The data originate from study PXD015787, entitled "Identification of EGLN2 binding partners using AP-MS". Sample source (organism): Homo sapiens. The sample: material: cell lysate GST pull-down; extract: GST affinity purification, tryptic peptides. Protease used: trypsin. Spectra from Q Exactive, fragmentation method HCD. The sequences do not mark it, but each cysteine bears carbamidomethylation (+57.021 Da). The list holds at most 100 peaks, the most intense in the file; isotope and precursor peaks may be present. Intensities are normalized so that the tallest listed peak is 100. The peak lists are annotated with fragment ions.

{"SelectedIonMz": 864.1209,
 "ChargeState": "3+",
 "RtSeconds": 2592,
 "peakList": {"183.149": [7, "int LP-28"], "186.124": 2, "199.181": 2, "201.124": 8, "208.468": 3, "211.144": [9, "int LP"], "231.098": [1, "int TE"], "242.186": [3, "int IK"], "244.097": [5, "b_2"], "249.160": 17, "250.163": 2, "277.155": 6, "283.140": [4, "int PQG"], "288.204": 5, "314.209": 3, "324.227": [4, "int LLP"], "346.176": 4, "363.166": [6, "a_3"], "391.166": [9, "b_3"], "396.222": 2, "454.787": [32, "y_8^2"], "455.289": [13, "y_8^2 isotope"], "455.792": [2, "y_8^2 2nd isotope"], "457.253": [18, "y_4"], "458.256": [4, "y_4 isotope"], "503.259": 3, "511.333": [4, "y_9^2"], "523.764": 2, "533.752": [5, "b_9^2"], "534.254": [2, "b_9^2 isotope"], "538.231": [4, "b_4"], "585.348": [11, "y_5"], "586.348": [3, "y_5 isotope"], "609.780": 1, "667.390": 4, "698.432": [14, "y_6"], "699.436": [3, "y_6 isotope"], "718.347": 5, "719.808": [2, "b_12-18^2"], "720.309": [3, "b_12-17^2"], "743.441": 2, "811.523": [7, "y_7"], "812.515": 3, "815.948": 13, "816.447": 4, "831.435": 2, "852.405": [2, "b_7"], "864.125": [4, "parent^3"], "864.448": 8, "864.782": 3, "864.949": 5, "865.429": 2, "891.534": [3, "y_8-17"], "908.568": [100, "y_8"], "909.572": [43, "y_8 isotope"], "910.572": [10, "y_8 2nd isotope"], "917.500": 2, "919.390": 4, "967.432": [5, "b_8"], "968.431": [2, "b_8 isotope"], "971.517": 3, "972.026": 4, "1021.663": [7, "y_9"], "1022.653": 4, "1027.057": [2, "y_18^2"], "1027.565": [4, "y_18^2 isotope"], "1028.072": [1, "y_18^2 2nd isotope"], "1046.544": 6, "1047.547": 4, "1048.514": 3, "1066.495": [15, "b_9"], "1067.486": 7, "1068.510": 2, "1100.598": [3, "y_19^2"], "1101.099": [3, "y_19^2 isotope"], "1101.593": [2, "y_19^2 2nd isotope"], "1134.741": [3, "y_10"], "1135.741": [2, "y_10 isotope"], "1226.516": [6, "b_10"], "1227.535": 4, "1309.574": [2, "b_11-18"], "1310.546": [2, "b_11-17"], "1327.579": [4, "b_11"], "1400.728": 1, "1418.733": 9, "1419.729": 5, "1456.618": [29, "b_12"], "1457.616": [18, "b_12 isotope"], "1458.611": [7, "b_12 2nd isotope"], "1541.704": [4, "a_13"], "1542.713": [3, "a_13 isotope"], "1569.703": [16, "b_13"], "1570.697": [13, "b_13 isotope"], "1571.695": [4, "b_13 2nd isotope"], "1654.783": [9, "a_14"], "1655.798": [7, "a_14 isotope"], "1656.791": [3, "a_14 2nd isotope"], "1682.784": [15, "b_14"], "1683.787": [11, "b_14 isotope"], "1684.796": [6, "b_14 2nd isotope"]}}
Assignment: (fo)-TNFFGTRDVCTELLPLIKPQGR (good)
PTMs: formylation on the N-terminus
Elemental formula: C115H184N32O34S
Calculated mass: 2589.3373 Da
Precursor error: +1.4 ppm
Explained intensity: 76%
Cleavages seen: 15 of 21
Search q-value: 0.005
Protein: Carbonyl reductase [NADPH] 1 (CBR1, P16152)
Residues: 113-134
Precursor neutral mass: 2589.341 Da